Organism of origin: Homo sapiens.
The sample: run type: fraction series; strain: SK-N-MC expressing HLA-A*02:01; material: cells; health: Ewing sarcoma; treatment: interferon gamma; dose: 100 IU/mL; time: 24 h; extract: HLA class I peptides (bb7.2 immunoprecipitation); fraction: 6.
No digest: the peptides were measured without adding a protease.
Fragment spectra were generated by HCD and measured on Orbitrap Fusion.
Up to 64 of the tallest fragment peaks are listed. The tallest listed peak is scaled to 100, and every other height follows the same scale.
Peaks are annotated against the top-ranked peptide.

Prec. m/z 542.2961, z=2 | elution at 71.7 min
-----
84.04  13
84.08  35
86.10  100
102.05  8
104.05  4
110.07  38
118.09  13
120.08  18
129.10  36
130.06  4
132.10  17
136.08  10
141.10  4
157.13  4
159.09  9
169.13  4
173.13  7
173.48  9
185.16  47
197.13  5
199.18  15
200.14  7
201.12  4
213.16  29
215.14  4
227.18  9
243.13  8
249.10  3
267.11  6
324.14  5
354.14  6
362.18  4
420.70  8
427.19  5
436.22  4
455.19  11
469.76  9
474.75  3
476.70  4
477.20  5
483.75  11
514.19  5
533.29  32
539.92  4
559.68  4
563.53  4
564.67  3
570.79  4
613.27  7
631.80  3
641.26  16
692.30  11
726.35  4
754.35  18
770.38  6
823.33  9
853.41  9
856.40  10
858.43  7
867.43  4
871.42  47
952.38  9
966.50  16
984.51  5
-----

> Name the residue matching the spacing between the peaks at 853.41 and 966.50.
Measured gap 113.09 versus residue mass 113.08: a match to leucine or isoleucine (L/I).

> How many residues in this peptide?
Residues: 9.

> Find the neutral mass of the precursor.
By the relation M = (m/z − 1.00728) × 2, M is 1082.578 Da.

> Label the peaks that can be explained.
y(1) +V 118.09, y(6) 770.38, y(7) +T 871.42, y(7)++ 436.22, y(8) +L 984.51, b(2) +VL 213.16, b(7) 853.41, b(8) +L 966.50, b(8)++ 483.75, b(8)-H2O++ 474.75, a(2) 185.16, precursor-H2O++ 533.29, internal LT-H2O 197.13, internal LT 215.14, internal EH-H2O 249.10, internal EH 267.11, internal HW 324.14, internal SEH 354.14, internal TSEH 455.19, Imm-E-H2O 84.04, Imm-L/I 86.10, Imm-E 102.05, Imm-H 110.07, Imm-W 159.09

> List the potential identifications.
{"VLTSEHWLV": "90%", "TSEHWLVLV": "10%"}
More than one sequence is compatible with the scan.

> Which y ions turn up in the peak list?
y1, y6, y7 and y8.

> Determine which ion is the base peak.
It is Imm-L/I at m/z 86.10: the immonium ion of leucine or isoleucine.